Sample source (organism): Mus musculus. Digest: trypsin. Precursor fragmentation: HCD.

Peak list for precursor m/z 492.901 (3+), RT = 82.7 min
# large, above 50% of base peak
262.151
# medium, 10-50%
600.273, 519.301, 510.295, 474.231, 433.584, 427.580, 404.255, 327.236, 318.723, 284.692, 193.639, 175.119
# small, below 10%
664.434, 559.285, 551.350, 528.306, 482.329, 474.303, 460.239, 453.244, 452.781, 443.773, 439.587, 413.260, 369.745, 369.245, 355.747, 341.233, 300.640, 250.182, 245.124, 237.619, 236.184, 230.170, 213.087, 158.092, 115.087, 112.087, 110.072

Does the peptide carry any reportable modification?
Yes. Mods: a TMT 6/10/11-plex tag on the N-terminus, phosphorylation on S3 and phosphorylation on S6.

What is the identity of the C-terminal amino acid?
That is arginine (R).

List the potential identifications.
- [TMT6plex]-RLS[Phospho]LGS[Phospho]PDSR (prob. 99%)

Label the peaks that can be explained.
ion	m/z
y2	262.15
b3-98(2+)	284.69
y4	474.23
b1(2+)	193.64
y1	175.12
y6-98	600.27
b5-98(2+)	369.75
b6-98(2+)	453.24
y1-17	158.09
y2-17	245.12
b4-98(2+)	341.23
R-17 immonium	112.09
whole tag	230.17
y6-98(2+)	300.64
internal PD	213.09
b8-98(2+)	559.29
p-98(3+)	460.24
y4(2+)	237.62
b2(2+)	250.18
b2-17	482.33

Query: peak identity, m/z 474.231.
The peak at m/z 474.231 is y4: the last 4 residues (PDSR), charge 1+.

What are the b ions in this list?
b1 and b2.